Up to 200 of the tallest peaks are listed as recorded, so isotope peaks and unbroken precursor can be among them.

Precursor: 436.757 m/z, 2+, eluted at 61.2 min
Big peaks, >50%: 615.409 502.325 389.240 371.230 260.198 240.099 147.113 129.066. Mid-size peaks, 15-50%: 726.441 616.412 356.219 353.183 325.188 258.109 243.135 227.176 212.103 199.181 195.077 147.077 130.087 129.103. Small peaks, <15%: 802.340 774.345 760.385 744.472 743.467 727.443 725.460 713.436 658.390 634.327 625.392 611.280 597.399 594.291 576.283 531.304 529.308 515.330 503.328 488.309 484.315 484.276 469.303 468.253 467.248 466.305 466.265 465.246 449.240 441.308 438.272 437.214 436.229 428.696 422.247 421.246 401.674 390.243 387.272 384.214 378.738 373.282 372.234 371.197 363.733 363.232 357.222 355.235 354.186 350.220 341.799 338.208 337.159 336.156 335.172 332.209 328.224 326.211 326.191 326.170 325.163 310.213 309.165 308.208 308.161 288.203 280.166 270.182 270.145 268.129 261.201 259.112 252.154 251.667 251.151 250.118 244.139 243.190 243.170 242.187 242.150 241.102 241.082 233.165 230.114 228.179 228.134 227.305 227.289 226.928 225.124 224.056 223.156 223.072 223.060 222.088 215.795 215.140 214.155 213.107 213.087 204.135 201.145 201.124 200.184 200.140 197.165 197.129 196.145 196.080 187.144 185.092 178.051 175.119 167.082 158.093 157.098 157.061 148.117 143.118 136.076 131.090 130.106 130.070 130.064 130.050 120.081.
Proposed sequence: EQLLELK, high
Mods: none
Molecular formula: C39H69N9O13
Intensity explained: 75%
Backbone bonds with an ion: 6 of 6
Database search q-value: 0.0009
Residues whose order the peaks leave open: none
Matched peaks: 147.113 y(1) | 260.198 y(2) | 389.240 y(3) | 502.325 y(4) | 251.667 y(4)^2 | 615.409 y(5) | 308.208 y(5)^2 | 743.467 y(6) | 258.109 b(2) | 371.197 b(3) | 484.276 b(4) | 129.103 y(1)-H2O | 130.087 y(1)-NH3 | 242.187 y(2)-H2O | 243.170 y(2)-NH3 | 371.230 y(3)-H2O | 484.315 y(4)-H2O | 597.399 y(5)-H2O | 725.460 y(6)-H2O | 726.441 y(6)-NH3 | 363.232 y(6)-H2O^2 | 240.099 b(2)-H2O | 241.082 b(2)-NH3 | 353.183 b(3)-H2O | 466.265 b(4)-H2O | 467.248 b(4)-NH3 | 230.114 a(2) | 199.181 int. LL-CO | 214.155 int. QL-CO | 215.140 int. LE-CO | 225.124 int. LE-H2O | 227.176 int. LL | 242.150 int. QL | 243.135 int. LE | 338.208 int. LLE-H2O | 355.235 int. QLL | 356.219 int. LLE | 469.303 int. LLEL | 131.090 y(1)-NH3 iso1 | 148.117 y(1) iso1 | 200.184 int. LL-CO iso1 | 241.102 b(2)-H2O iso1 | 243.190 y(2)-H2O iso1 | 244.139 int. LE iso1 | 259.112 b(2) iso1 | 261.201 y(2) iso1 | 354.186 b(3)-H2O iso1 | 357.222 int. LLE iso1 | 363.733 y(6)-H2O^2 iso1 | 372.234 y(3)-H2O iso1 | 390.243 y(3) iso1 | 468.253 b(4)-NH3 iso1 | 503.328 y(4) iso1 | 616.412 y(5) iso1 | 727.443 y(6)-NH3 iso1 | 744.472 y(6) iso1

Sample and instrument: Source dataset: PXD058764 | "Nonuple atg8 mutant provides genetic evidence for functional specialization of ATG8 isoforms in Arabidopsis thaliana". The sample under study is from Arabidopsis thaliana. Seedlings in ½ MS or nitrogen-free ½ MS overnight, 50 µM biotin 1 h; streptavidin pull-down, on-bead trypsin digestion; nanoLC C18 120 min gradient, Orbitrap Exploris 480 DDA with FAIMS (CV −45/−60/−75 V). Sample details: strain: Col-0; material: seedlings, 7-day-old; extract: streptavidin pull-down of biotinylated proteins, on-bead trypsin digest. Cleavage enzyme: trypsin. These are HCD spectra acquired on Orbitrap Exploris 480.